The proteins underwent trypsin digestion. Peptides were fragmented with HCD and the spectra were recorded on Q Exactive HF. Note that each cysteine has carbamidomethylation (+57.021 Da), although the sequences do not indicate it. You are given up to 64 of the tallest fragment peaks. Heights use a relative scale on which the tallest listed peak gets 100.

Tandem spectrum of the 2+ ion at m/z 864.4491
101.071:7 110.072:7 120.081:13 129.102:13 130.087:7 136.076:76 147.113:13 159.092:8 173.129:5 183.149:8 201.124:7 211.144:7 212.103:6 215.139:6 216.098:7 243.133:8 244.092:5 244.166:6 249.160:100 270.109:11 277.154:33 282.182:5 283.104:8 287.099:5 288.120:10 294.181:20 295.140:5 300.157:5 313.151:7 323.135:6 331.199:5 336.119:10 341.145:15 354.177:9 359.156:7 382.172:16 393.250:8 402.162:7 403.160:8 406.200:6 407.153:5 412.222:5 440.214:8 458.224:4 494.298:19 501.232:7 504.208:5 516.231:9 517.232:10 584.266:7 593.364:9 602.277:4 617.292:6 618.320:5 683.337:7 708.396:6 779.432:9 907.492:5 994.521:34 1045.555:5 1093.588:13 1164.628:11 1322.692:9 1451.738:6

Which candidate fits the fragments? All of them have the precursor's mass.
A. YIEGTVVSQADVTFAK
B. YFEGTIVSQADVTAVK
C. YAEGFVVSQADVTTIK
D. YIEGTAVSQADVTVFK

It's D: YIEGTAVSQADVTVFK.

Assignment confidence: firm, 99%
Fragment matches:
* 147.11 = y1+
* 294.18 = y2+
* 393.25 = y3+
* 494.30 = y4+
* 593.36 = y5+
* 708.40 = y6+
* 779.43 = y7+
* 907.49 = y8+
* 994.52 = y9+
* 1093.59 = y10+
* 1164.63 = y11+
* 1322.69 = y13+
* 1451.74 = y14+
* 277.15 = b2+
* 406.20 = b3+
* 129.10 = y1-H2O+
* 130.09 = y1-NH3+
* 617.29 = b6-H2O+
* 249.16 = a2+
* 173.13 = internal-VT-CO
* 201.12 = internal-VT
* 215.14 = internal-IE-CO
* 216.10 = internal-SQ
* 243.13 = internal-IE
* 270.11 = internal-EGT-H2O
* 288.12 = internal-EGT
* 300.16 = internal-IEG
* 359.16 = internal-EGTA
* 402.16 = internal-SQAD
* 101.07 = imm Q
* 120.08 = imm F
* 136.08 = imm Y